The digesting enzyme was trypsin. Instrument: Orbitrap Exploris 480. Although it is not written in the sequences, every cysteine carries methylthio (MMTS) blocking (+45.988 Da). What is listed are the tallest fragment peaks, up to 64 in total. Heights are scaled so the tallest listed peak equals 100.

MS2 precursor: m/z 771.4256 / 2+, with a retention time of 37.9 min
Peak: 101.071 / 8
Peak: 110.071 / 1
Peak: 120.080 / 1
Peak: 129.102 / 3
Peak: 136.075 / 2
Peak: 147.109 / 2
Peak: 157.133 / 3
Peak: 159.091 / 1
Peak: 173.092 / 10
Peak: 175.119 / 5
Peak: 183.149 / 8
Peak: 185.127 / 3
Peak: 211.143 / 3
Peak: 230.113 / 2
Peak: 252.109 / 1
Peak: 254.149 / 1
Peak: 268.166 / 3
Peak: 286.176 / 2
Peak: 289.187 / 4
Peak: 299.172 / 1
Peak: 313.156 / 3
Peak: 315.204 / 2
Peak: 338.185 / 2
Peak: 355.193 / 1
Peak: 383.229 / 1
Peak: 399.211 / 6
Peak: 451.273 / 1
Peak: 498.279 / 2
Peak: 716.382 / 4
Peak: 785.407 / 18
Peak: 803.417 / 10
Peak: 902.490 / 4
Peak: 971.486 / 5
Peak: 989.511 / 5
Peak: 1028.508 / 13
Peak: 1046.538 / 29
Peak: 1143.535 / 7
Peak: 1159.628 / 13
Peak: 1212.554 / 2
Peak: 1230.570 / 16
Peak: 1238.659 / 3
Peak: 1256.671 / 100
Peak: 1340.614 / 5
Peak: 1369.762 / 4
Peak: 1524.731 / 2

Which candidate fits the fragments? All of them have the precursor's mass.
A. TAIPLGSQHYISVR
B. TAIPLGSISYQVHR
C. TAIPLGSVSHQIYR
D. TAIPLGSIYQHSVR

C: TAIPLGSVSHQIYR.

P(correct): 0.99
Ions assigned: 101.071 is imm. Q | 110.071 is imm. H | 136.075 is imm. Y | 157.133 is internal AI-28 | 173.092 is b2 | 175.119 is y1 | 183.149 is internal IP-28 | 185.127 is internal AI | 211.143 is internal IP | 268.166 is b3-18 | 286.176 is b3 | 338.185 is y2 | 383.229 is b4 | 451.273 is y3 | 716.382 is y5 | 785.407 is y6-18 | 803.417 is y6 | 902.490 is y7 | 989.511 is y8 | 1046.538 is y9 | 1159.628 is y10 | 1238.659 is y11-18 | 1256.671 is y11 | 1369.762 is y12